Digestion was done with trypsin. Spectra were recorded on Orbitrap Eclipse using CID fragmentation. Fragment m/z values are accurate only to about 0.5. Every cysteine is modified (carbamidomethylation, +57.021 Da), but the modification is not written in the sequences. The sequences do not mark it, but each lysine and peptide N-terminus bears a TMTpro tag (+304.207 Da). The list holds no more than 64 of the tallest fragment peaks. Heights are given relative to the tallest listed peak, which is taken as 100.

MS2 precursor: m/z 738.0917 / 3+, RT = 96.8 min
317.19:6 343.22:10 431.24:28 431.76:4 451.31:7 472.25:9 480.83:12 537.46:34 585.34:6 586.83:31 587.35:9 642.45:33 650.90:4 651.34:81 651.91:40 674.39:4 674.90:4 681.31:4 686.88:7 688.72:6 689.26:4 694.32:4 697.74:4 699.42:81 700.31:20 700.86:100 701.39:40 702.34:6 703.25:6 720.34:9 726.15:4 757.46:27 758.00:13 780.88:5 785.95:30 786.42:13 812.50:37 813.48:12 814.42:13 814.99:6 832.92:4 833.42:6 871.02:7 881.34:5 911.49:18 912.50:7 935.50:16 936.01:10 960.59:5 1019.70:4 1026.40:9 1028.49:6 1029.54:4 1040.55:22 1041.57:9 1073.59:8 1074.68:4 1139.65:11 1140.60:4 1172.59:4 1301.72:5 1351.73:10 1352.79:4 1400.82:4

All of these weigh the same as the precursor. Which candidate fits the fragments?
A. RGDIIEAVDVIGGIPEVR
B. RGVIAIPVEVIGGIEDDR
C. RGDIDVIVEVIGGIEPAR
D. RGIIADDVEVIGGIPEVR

The peptide is RGDIDVIVEVIGGIEPAR (C). Matched fragment ions of the b and y series: 3 for A, 2 for B, 28 for C and 3 for D.

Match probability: 0.99
Fragment assignments:
700.86  b10++
651.34  b9++
699.42  y7+
812.50  y8+
537.46  b7++
642.45  y6+
586.83  b8++
785.95  b12++
431.24  b5++
757.46  b11++
1040.55  y10+
700.31  y7+ 13C
911.49  y9+
935.50  b15++
814.42  b13++
480.83  b6++
813.48  y8+ 13C
1139.65  y11+
343.22  y3+
1351.73  y13+
1041.57  y10+ 13C
472.25  y4+
1073.59  b7+
912.50  y9+ 13C
871.02  b14++
585.34  y5+
317.19  b3++
960.59  b6+
1301.72  b9+
1140.60  y11+ 13C
1172.59  b8+
1400.82  b10+
1352.79  y13+ 13C
1074.68  b7+ 13C
1019.70  b17++
681.31  y7-H2O+